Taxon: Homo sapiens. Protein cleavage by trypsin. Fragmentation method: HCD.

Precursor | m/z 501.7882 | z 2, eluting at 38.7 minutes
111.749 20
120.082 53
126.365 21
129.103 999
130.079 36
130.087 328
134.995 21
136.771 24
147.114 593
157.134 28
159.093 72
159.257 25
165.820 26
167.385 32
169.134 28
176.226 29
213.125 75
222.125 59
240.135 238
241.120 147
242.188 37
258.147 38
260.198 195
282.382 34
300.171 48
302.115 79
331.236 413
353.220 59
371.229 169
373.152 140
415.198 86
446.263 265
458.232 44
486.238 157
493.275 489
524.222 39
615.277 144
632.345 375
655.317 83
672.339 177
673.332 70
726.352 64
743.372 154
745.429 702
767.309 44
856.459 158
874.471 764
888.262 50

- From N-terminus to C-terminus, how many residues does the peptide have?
  The peptide has 8 residues.

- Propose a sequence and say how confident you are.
  KEIWDALK
Probability: 0.99
Close rivals: none

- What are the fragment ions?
  147.114 y1 +K, 260.198 y2 +L, 331.236 y3 +A, 446.263 y4 +D, 632.345 y5 +W, 745.429 y6 +I, 874.471 y7 +E, 258.147 b2 +KE, 371.229 b3 +I, 672.339 b5 +WD, 743.372 b6 +A, 856.459 b7 +L, 129.103 y1-H2O, 130.087 y1-NH3, 242.188 y2-H2O, 240.135 b2-H2O, 241.120 b2-NH3, 353.220 b3-H2O, 655.317 b5-NH3, 726.352 b6-NH3, 493.275 parent-NH3^2+, 300.171 internal-IW, 302.115 internal-WD, 373.152 internal-WDA, 415.198 internal-IWD, 486.238 internal-IWDA, 159.093 immonium W

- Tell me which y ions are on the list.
  y1, y2, y3, y4, y5, y6 and y7.

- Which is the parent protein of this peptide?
  Ubiquitin domain-containing protein 1 (UBTD1, Q9HAC8), residues 65 to 72; it is shared, with other genes numbering 1.

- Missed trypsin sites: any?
  1 (after K1).

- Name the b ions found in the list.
  b2, b3, b5, b6 and b7.